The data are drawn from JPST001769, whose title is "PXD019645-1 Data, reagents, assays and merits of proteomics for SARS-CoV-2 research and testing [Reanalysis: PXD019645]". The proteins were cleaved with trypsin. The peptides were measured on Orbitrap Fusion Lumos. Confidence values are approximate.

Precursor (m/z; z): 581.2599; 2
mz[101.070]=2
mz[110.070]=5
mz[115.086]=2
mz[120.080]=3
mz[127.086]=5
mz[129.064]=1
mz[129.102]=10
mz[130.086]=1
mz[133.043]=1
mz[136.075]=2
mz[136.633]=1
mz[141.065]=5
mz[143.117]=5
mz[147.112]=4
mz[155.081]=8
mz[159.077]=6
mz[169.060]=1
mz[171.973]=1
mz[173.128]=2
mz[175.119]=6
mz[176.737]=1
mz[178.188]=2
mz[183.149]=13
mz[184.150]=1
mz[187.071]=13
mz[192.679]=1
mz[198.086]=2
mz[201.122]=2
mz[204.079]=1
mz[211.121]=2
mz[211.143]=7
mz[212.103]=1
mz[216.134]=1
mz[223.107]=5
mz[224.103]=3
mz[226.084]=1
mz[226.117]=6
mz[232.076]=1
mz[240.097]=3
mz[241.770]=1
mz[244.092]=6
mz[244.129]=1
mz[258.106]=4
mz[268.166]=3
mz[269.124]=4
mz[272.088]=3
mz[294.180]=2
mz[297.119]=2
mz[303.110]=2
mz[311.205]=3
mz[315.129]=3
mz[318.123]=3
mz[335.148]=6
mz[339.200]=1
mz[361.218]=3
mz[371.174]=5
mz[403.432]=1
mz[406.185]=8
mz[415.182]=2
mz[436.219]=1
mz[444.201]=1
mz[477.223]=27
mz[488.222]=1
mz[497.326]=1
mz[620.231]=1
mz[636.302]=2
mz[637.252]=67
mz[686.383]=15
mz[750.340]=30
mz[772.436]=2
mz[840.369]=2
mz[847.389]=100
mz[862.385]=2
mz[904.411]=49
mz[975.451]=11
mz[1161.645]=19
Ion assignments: 101.07 is int AG-CO; 127.09 is int GP-CO; 129.06 is int AG; 133.04 is immonium C(cam); 155.08 is int GP; 159.08 is a2; 169.06 is b2-H2O; 175.12 is y1; 183.15 is int PL-CO; 187.07 is b2; 204.08 is int C[Carbamidomethyl]A-CO; 211.14 is int PL; 226.12 is int AGP; 232.08 is int C[Carbamidomethyl]A; 240.10 is b3-H2O; 244.09 is int DAG; 258.11 is b3; 268.17 is int GPL; 297.12 is b4-H2O; 303.11 is int C[Carbamidomethyl]AA; 315.13 is b4; 318.12 is y2-NH3; 335.15 is y2; 339.20 is int AGPL; 371.17 is int PLC[Carbamidomethyl]; 406.19 is y3; 444.20 is y8-NH3(2+); 477.22 is y4; 488.22 is y9(2+); 620.23 is y5-NH3; 637.25 is y5; 750.34 is y6; 847.39 is y7; 904.41 is y8; 975.45 is y9
Potential peptides:
1. ADAGPLC[Carbamidomethyl]AAC[Carbamidomethyl]R (99%)
Formula: C45H76N16O16S2
Theoretical neutral mass: 1160.5067 Da
Precursor mass error: -1.2 ppm
Order taken from the database: A1-D2